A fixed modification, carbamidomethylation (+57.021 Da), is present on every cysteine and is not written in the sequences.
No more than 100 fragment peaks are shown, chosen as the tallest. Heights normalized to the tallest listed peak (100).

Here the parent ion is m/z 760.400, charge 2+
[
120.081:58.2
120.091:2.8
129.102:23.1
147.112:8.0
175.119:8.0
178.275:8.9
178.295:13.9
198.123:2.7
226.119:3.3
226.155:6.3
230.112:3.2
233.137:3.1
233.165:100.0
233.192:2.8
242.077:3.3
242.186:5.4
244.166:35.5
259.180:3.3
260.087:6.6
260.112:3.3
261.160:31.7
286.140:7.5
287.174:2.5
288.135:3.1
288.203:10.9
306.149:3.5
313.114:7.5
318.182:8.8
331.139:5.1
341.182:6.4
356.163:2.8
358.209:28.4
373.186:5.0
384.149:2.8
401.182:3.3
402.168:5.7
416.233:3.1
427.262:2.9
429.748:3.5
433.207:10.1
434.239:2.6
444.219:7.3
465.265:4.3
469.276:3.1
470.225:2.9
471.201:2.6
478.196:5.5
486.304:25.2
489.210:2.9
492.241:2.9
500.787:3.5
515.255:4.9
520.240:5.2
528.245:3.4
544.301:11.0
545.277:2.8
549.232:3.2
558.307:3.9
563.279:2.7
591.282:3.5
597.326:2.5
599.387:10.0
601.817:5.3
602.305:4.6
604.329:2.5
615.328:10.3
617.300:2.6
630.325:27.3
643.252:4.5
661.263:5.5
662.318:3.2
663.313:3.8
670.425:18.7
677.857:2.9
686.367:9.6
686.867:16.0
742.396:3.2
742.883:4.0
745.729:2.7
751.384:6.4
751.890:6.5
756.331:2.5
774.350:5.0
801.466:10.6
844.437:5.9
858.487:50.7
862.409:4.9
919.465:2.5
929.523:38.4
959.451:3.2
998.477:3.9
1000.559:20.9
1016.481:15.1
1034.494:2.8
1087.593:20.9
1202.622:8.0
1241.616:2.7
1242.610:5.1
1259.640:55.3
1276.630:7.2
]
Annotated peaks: Imm-F 120.081, y1-H2O 129.102, y1 147.112, y2-H2O 226.155, internal SAA 230.112, a2 233.165, internal GDS-H2O 242.077, internal IK 242.186, y2 244.166, internal GDS 260.087, b2 261.160, internal LGD 286.140, b3 318.182, y3-NH3 341.182, y3 358.209, y8²⁺ 429.748, b4 433.207, y9²⁺ 465.265, y4-NH3 469.276, y4 486.304, y10²⁺ 500.787, b5 520.240, y11²⁺ 544.301, a6 563.279, b6 591.282, y5 599.387, y12²⁺ 601.817, y13²⁺ 630.325, b7 662.318, y6 670.425, y14-H2O²⁺ 677.857, y14²⁺ 686.867, precursor-NH3²⁺ 751.890, y7 801.466, y8 858.487, y9 929.523, y10 1000.559, b11-H2O 1016.481, b11 1034.494, y11 1087.593, y12 1202.622, y13-NH3 1242.610, y13 1259.640, b13 1276.630
Ranked matches:
#1 FLGDSAAGMAIKNPK (firm)
Modified residues: none; Elemental formula: C67H110N18O20S; Calculated mass: 1518.7864 Da; Explained intensity: 75%; Backbone bonds with an ion: 14 of 14; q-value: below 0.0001; Measured neutral mass: 1518.785 Da; Order not shown by the fragments: none

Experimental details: This one is from Mus musculus. The sample: material: chromatoid body from testis; genotype: Smg6 germ-cell conditional knockout (Ngn3-Cre); extract: DDX4 immunoprecipitation (chromatoid body isolation). Proteolysis: trypsin. How were the spectra acquired? On LTQ Orbitrap Elite, using HCD.